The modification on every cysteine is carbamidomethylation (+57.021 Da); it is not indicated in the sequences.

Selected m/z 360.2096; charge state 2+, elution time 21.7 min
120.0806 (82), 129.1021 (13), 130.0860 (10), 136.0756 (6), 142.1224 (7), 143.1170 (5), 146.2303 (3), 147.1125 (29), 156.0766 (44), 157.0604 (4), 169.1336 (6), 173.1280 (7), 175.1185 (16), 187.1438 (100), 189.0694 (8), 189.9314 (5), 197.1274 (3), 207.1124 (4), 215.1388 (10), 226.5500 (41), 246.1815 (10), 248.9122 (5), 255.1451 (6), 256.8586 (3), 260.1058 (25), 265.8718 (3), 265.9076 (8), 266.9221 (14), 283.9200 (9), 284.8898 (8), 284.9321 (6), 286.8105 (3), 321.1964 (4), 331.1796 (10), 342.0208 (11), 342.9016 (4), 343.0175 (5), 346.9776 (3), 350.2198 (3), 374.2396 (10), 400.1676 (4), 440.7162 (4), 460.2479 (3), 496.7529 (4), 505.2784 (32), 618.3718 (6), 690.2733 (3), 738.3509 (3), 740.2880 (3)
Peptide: TIMGAVK
Confidence in the match: high, 98%
Alternatives: n/a
Chemical formula: C31H58N8O9S; Theoretical neutral mass: 718.4047 Da; Precursor error: -0.1 ppm; Matched intensity: 39%; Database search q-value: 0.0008; Neutral mass: 718.405 Da; Order not fixed by the main ion series: T1-I2, G4-A5
Ions assigned: 129.1021 y1-18; 130.0860 y1-17; 147.1125 y1; 187.1438 a2; 197.1274 b2-18; 215.1388 b2; 246.1815 y2; 260.1058 int. MGA; 374.2396 y4; 505.2784 y5

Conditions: The sample material stems from Fomitopsis pinicola. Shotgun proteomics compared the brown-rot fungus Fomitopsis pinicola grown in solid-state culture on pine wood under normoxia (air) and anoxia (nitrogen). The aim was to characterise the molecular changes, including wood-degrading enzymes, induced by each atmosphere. Enzymatic digestion was performed using trypsin. Instrument: Orbitrap Exploris 480.